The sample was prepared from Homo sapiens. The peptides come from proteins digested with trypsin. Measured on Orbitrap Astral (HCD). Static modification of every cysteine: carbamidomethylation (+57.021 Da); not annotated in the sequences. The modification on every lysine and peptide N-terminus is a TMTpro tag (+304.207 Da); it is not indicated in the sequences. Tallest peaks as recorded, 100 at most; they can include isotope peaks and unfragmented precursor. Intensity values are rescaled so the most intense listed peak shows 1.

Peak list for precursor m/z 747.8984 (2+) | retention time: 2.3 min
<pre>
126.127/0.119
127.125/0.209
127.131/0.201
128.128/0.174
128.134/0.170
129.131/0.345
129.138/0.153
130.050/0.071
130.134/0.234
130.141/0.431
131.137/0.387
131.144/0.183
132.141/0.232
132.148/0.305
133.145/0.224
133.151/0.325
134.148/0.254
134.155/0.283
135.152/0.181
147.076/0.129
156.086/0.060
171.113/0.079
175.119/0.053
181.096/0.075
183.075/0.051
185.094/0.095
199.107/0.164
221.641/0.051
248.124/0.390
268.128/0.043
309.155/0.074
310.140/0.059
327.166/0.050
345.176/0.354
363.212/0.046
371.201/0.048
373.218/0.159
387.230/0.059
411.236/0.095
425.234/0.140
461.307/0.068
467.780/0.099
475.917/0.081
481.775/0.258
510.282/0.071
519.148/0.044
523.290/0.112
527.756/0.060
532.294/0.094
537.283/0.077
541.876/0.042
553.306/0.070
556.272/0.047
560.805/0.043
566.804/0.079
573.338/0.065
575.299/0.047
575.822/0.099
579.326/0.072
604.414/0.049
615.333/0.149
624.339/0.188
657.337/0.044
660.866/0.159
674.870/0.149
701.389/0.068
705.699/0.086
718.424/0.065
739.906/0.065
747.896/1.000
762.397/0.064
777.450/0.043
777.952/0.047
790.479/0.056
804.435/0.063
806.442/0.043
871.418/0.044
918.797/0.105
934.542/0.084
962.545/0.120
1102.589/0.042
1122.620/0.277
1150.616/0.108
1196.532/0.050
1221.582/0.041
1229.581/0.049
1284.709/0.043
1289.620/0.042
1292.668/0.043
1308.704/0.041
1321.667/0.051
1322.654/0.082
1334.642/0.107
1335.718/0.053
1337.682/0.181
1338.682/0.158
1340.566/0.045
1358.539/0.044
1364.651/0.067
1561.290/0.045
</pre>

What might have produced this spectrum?
REQMLTSPTQ
Match confidence: high, 99%

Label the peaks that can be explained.
| m/z | ion |
|---|---|
| 126.127 | reporter ion |
| 127.125 | reporter ion |
| 127.131 | reporter ion |
| 128.128 | reporter ion |
| 128.134 | reporter ion |
| 129.131 | reporter ion |
| 129.138 | reporter ion |
| 130.134 | reporter ion |
| 130.141 | reporter ion |
| 131.137 | reporter ion |
| 131.144 | reporter ion |
| 132.141 | reporter ion |
| 132.148 | reporter ion |
| 133.145 | reporter ion |
| 133.151 | reporter ion |
| 134.148 | reporter ion |
| 134.155 | reporter ion |
| 135.152 | reporter ion |
| 147.076 | y1 |
| 248.124 | y2 |
| 327.166 | y3-H2O |
| 345.176 | y3 |
| 461.307 | b1 |
| 481.775 | b5^2 |
| 523.290 | b6-H2O^2 |
| 532.294 | b6^2 |
| 566.804 | b7-H2O^2 |
| 573.338 | b2-NH3 |
| 575.822 | b7^2 |
| 615.333 | b8-H2O^2 |
| 624.339 | b8^2 |
| 674.870 | b9^2 |
| 701.389 | b3-NH3 |
| 718.424 | b3 |
| 747.896 | precursor^2 |
| 934.542 | a5 |
| 962.545 | b5 |
| 1122.620 | a7 |
| 1150.616 | b7 |

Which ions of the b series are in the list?
b1, b3, b5, b6, b7, b8 and b9.

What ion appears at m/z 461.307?
Assignment for m/z 461.307: b1, i.e. the first residue (R), charge 1+.

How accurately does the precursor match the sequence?
Computed m/z 747.8989, giving -0.7 ppm error.